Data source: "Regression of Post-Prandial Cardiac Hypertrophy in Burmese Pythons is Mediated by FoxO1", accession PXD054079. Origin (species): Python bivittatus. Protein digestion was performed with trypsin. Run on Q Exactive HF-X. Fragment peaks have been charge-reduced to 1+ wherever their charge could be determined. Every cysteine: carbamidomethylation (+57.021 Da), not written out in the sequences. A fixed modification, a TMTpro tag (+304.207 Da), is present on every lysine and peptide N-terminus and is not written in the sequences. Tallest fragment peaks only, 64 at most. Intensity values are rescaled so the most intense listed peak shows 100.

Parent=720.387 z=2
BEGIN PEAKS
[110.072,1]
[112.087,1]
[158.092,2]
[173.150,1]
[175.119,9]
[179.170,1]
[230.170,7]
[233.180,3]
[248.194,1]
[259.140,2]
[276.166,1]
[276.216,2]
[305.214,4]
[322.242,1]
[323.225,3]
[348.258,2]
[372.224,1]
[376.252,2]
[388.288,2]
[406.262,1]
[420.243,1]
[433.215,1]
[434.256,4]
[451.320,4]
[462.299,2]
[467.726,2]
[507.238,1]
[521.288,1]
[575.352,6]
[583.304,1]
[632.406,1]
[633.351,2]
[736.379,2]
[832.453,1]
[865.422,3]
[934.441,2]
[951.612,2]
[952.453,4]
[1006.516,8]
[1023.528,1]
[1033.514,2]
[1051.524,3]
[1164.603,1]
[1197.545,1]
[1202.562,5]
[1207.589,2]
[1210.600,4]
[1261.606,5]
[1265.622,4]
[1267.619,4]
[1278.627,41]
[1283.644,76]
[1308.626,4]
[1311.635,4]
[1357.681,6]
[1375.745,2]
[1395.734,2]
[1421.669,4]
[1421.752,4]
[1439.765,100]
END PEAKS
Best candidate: ESSQESVITR (prob. 99%)
Chemical formula: C53[13C]7H103N15[15N]2O23; Calculated monoisotopic mass: 1438.7588 Da; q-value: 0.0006; Species: Python bivittatus; Neutral mass: 1438.759 Da
Peak labels: 112.09 R-NH3 immonium | 158.09 y1-NH3 | 175.12 y1 | 259.14 y2-NH3 | 276.17 y2 | 305.21 tag ion | 372.22 y3-NH3 | 406.26 a1 | 434.26 b1 | 521.29 b2 | 575.35 y5 | 736.38 b4 | 832.45 y7 | 865.42 b5 | 934.44 b6-H2O | 952.45 b6 | 1006.52 y9 | 1023.53 a7 | 1033.51 b7-H2O | 1051.52 b7 | 1164.60 b8 | 1439.77 parent